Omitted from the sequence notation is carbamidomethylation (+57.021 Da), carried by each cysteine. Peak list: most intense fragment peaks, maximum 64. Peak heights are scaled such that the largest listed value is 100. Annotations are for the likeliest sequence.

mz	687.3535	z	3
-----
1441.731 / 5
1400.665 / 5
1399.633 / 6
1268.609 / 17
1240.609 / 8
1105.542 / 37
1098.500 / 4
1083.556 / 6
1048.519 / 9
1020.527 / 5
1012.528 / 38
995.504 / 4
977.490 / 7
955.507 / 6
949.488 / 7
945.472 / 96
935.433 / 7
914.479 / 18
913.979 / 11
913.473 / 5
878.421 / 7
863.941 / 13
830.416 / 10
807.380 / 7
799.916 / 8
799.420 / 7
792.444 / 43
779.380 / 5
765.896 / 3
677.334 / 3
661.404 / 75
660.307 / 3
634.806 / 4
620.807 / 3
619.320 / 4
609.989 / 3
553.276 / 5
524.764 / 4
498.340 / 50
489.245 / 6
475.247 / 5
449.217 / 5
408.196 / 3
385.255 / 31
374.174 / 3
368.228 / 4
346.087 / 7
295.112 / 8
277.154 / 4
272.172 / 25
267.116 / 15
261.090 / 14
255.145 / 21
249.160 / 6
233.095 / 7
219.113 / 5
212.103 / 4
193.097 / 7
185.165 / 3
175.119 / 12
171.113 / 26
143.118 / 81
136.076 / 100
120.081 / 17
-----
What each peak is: 120.081 Imm-F, 136.076 Imm-Y, 143.118 a(2), 171.113 b(2), 175.119 y(1), 212.103 PN internal, 219.113 FA internal, 249.160 YI-28 internal, 255.145 y(2)-17, 267.116 YM-28 internal, 272.172 y(2), 277.154 YI internal, 295.112 YM internal, 368.228 y(3)-17, 385.255 y(3), 408.196 MYI internal, 449.217 YER internal, 489.245 b(8)^2, 498.340 y(4), 524.764 b(9)^2, 553.276 b(10)^2, 619.320 b(5), 634.806 b(11)^2, 661.404 y(5), 792.444 y(6), 799.420 y(13)^2, 799.916 y(13)^2 M+1, 830.416 b(7), 863.941 y(14)^2, 945.472 y(15)^2, 949.488 a(8), 955.507 y(7), 977.490 b(8), 995.504 y(8)-17, 1012.528 y(8), 1020.527 a(9), 1048.519 b(9), 1083.556 y(9), 1105.542 b(10), 1240.609 a(11), 1268.609 b(11), 1441.731 y(12)
Candidate peptides: {"AVYERPNFAGYMYILPR": 0.99}
Modifications: none; Molecular formula: C97H142N24O24S; Monoisotopic mass: 2059.0350 Da; Precursor error: +1.8 ppm; Intensity explained: 86%; Precursor neutral mass: 2059.039 Da; Specificity: one end was not made by the enzyme

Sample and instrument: The sample analysed here came from Bos taurus. Sample conditions: material: lens cortex (laser capture microdissected). The protease here was trypsin. The spectra come from Q Exactive Plus, and fragmentation was by HCD.